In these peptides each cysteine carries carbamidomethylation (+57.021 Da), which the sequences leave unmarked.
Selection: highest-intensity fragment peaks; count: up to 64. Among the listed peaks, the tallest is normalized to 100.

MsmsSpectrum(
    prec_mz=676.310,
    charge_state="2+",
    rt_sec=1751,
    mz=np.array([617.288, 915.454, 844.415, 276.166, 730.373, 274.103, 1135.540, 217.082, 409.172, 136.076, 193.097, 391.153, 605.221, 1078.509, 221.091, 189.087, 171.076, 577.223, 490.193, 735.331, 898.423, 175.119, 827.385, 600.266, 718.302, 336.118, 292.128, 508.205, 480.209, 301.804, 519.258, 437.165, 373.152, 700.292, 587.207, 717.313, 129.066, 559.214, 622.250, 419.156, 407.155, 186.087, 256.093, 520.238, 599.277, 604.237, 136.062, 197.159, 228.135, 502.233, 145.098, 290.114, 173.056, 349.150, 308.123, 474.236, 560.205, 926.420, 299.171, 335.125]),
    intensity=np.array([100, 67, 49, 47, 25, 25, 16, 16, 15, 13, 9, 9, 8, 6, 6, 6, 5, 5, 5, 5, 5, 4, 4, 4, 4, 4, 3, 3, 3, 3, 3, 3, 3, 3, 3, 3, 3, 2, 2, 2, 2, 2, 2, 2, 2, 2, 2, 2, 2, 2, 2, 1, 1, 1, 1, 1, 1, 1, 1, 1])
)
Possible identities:
- TDGYANLPEDTR - 0.99
Mods: none
Formula: C56H86N16O23
Calculated mass: 1350.6052 Da
Explained intensity: 90%
Backbone bonds with an ion: 9 of 11
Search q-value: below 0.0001
Protein's organism: Sordaria macrospora
Neutral mass: 1350.605 Da
Residues whose order the peaks leave open: T1-D2, E9-D10
Identified fragments:
136.076  Imm-Y
173.056  internal DG
175.119  y1
186.087  internal AN
189.087  a2
193.097  internal GY-CO
217.082  b2
221.091  internal GY
228.135  internal NL
256.093  b3-H2O
274.103  b3
276.166  y2
292.128  internal GYA
299.171  internal ANL
336.118  internal DGY
349.150  internal YAN
407.155  internal DGYA
409.172  a4
419.156  b4-H2O
437.165  b4
480.209  a5
490.193  b5-H2O
508.205  b5
520.238  y4
599.277  y5-H2O
600.266  y5-NH3
604.237  b6-H2O
605.221  b6-NH3
617.288  y5
622.250  b6
717.313  b7-H2O
718.302  b7-NH3
730.373  y6
735.331  b7
827.385  y7-NH3
844.415  y7
898.423  y8-NH3
915.454  y8
1078.509  y9
1135.540  y10

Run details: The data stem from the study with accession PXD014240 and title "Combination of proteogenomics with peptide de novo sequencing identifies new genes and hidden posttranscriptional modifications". Source organism: Sordaria macrospora. Recorded for this sample: strain: R19027 (wild type); genotype: wild type; genome: PRJNA391581; material: mycelium; time: 7 days; medium: BMM liquid medium; method: trypsin digestion, pH 8. The proteins were cleaved with trypsin.